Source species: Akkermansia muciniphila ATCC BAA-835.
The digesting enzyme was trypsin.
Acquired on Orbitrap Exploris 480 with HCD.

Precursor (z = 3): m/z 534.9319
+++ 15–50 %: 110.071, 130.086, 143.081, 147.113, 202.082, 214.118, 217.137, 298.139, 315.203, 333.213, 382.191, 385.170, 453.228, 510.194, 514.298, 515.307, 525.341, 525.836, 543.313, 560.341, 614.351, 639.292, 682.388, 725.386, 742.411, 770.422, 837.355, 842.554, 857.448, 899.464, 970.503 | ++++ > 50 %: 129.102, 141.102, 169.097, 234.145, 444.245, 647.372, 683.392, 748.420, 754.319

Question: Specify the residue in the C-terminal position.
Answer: Lysine [K].

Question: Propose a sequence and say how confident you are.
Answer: MIHAADDTTSNIVSK
Probability: 99%
Alternative assignments: none

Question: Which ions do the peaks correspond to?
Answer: y6 at 647.372; y7 at 748.420; b7 at 754.319; y1-H2O at 129.102; y2 at 234.145; b3 at 382.191; y1 at 147.113; y3 at 333.213; a2 at 217.137; imm(H) at 110.071; b8-H2O at 837.355; y5 at 560.341; y3-H2O at 315.203; b6 at 639.292; internal AA at 143.081; b4 at 453.228; internal SN at 202.082; y1-NH3 at 130.086; y5-NH3 at 543.313

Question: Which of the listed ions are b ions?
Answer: b3, b4, b6 and b7.

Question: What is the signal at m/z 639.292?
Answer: m/z 639.292 represents b6, namely the first 6 residues (MIHAAD), charge 1+.